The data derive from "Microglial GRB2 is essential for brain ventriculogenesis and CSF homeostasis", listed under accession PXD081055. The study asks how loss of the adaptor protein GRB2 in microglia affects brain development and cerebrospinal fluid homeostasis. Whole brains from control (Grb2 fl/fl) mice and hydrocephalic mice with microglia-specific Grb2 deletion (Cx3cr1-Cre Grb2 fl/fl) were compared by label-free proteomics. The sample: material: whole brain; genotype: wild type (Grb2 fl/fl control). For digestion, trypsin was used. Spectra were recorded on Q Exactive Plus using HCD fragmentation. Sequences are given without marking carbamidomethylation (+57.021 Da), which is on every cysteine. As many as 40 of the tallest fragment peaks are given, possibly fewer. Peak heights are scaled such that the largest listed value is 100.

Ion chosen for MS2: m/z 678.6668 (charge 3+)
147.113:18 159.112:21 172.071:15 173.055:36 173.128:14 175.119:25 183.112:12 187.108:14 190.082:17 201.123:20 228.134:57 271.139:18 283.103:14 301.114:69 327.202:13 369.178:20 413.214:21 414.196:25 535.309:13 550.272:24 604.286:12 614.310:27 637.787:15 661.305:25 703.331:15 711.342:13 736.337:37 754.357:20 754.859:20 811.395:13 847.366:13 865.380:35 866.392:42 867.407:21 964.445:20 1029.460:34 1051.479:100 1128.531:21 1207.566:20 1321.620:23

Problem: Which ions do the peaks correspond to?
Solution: y1 at 147.113, y3 at 413.214, y4 at 550.272, y6 at 736.337, y7 at 865.380, y8 at 964.445, y9 at 1051.479, y11 at 1207.566, y11²⁺ at 604.286, y12 at 1321.620, y12²⁺ at 661.305, y14²⁺ at 754.357, b2 at 173.055, b3 at 301.114, b4 at 414.196, b6 at 614.310, b16²⁺ at 811.395, y7-H2O at 847.366, b3-H2O at 283.103, internal-SV-CO at 159.112, internal-NG at 172.071, internal-LS-CO at 173.128, internal-LS-H2O at 183.112, internal-SV at 187.108, internal-LS at 201.123, internal-VNG at 271.139, y14²⁺ iso1 at 754.859

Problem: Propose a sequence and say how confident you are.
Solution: {"GDQLLSVNGVSVEGEHHEK": "high, 99%"}

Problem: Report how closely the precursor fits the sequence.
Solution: Computed m/z 678.6677, giving -1.4 ppm error.

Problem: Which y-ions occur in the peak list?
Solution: y1, y3, y4, y6, y7, y8, y9, y11, y12 and y14.

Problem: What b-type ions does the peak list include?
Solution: b2, b3, b4, b6 and b16.